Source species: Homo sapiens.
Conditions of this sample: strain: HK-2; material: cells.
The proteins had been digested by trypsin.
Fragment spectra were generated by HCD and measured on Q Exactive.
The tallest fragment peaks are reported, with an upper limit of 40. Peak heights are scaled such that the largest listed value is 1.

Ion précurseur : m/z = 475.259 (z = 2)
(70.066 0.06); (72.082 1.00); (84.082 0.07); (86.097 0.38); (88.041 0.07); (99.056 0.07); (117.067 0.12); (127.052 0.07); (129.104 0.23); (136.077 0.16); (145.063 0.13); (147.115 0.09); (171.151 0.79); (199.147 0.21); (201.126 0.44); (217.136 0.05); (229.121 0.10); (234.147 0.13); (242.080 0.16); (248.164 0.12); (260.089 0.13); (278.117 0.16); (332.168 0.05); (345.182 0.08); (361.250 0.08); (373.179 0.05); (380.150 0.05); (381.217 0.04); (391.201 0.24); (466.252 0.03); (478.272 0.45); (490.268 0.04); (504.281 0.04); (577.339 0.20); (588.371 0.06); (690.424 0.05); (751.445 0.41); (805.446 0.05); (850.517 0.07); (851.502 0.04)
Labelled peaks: 147.115 y1 +K; 234.147 y2 +S; 381.217 y3 +F; 478.272 y4 +P; 577.339 y5 +V; 690.424 y6 +I; 805.446 y7 +D; 145.063 b2 +GS; 260.089 b3 +D; 373.179 b4 +I; 129.104 y1-H2O; 127.052 b2-H2O; 242.080 b3-H2O; 117.067 a2; 345.182 a4; 466.252 precursor-H2O 2+; 201.126 int(DI-CO); 229.121 int(DI); 70.066 immonium P; 72.082 immonium V; 84.082 immonium K-NH3; 86.097 immonium L/I; 88.041 immonium D
Proposed sequence: GSDIVPFSK
Posterior probability: 0.99
Competing matches: none close
PTMs: none
Formula: C43H68N10O14
Backbone bonds with an ion: 7 of 8
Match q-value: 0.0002
Species: Homo sapiens
Precursor neutral mass: 948.503 Da
Cleavage: one end was not made by the enzyme